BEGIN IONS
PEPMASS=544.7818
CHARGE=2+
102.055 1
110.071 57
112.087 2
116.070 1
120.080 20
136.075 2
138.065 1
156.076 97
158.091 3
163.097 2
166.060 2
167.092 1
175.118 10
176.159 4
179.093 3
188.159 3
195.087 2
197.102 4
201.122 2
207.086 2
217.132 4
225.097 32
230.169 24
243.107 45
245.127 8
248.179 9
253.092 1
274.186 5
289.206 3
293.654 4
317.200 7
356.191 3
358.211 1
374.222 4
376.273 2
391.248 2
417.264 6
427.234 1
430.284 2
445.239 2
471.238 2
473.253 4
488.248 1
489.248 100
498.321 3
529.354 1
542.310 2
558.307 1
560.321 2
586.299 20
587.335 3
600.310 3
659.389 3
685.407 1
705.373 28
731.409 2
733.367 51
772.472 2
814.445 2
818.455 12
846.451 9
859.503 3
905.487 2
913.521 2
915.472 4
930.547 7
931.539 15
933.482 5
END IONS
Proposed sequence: (+229.16)-SGDPFISH
Assignment confidence: 99%
Chemical formula: C46[13C]4H74N11[15N]O15
Calculated mass: 1087.5501 Da
Precursor error: -1.0 ppm
Matched intensity: 82%
Bond coverage: 7 of 7
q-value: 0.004
Source protein: Myosin motor domain-containing protein (NEMVEDRAFT_v1g4553, A7RUF9)
Residues: 88-95
Observed mass: 1087.549 Da
Stretches of unproven order: none
Fragment assignments: y1 156.08, y2 243.11, y3 356.19, y5 600.31, b1 317.20, b2 374.22, b3 489.25, b4 586.30, b5 733.37, b6 846.45, b7 933.48, y1-18 138.07, y2-18 225.10, b3-18 471.24, b7-18 915.47, a1 289.21, a4 558.31, a5 705.37, a6 818.46, a7 905.49, int(IS) 201.12, int(PF-28) 217.13, int(PF) 245.13, int(PFI) 358.21, int(PFIS) 445.24, Imm-H 110.07, Imm-F 120.08, intact tag 230.17

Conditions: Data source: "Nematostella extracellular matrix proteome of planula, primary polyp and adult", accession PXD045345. Taxon: Nematostella vectensis. Conditions of this sample: material: decellularized mesoglea (extracellular matrix). Proteins were digested with trypsin. Run on Q Exactive.